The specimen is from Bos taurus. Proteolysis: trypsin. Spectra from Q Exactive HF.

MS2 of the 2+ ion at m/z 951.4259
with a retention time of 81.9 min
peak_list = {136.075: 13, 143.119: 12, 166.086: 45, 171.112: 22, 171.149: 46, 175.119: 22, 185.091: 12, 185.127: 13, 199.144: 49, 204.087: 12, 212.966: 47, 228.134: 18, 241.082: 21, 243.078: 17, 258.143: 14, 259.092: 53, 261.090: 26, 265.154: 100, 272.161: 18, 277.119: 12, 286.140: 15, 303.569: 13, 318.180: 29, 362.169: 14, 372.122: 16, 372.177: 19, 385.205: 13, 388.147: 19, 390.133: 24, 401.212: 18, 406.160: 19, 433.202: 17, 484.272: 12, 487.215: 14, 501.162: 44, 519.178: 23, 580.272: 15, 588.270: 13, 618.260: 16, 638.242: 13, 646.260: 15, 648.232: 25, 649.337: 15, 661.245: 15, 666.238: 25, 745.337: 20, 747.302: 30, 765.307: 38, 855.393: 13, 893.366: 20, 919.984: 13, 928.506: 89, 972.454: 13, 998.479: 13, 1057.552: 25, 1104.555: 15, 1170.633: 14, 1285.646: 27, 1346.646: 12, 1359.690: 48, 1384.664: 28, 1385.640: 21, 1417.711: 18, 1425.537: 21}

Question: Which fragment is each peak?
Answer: 166.086 is y1 | 265.154 is y2 | 261.090 is b2 | 390.133 is b3 | 519.178 is b4 | 666.238 is b5 | 765.307 is b6 | 893.366 is b7 | 1425.537 is b13 | 243.078 is b2-H2O | 372.122 is b3-H2O | 501.162 is b4-H2O | 648.232 is b5-H2O | 747.302 is b6-H2O | 286.140 is internal DGI | 385.205 is internal DGIV | 388.147 is internal EEF-H2O | 406.160 is internal EEF

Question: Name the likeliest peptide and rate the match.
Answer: EMEEFVQSSGEDGIVVF
Confidence: high
Competing matches: none

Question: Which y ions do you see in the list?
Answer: y1 and y2.

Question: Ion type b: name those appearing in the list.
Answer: b2, b3, b4, b5, b6, b7 and b13.

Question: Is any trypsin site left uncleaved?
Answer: No.